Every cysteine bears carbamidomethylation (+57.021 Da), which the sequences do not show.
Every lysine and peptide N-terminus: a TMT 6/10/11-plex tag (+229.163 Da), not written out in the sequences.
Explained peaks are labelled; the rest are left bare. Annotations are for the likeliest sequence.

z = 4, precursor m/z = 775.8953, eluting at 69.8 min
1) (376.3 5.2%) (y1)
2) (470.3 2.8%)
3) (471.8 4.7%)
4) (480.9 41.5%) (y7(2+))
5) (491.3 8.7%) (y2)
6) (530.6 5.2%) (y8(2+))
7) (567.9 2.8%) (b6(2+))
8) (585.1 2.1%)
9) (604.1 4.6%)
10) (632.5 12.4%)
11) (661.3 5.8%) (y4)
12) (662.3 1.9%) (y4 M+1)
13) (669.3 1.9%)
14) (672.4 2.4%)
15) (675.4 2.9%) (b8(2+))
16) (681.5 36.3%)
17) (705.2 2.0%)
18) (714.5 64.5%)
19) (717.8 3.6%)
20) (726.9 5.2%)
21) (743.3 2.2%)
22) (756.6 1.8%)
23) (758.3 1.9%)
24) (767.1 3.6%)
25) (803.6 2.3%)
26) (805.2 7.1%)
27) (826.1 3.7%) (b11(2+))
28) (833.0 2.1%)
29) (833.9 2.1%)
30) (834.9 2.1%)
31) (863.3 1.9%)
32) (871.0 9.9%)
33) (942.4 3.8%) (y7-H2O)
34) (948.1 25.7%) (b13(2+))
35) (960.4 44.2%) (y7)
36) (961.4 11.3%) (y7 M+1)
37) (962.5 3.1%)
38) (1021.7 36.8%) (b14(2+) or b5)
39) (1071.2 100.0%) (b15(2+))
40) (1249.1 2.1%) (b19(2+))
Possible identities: {"VKAS(+79.97)PITNDGEDEFVPSDGLDK": "medium, 80%", "VKASPIT(+79.97)NDGEDEFVPSDGLDK": "very low, 15%"}
The site of the modification is ambiguous.
Protein: DNA topoisomerase 2-beta (TOP2B, Q02880); Protein positions: 1397-1418; Neutral mass: 3099.552 Da

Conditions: Sampled organism(s): Homo sapiens. Sample conditions: strain: HEK293T; material: cells; extract: phosphopeptide enrichment (Fe-NTA); fraction: 6. The peptides result from digestion with trypsin. MS/MS on Orbitrap Fusion Lumos, fragmentation by CID. Fragment masses are of low resolution, good to about 0.5 m/z.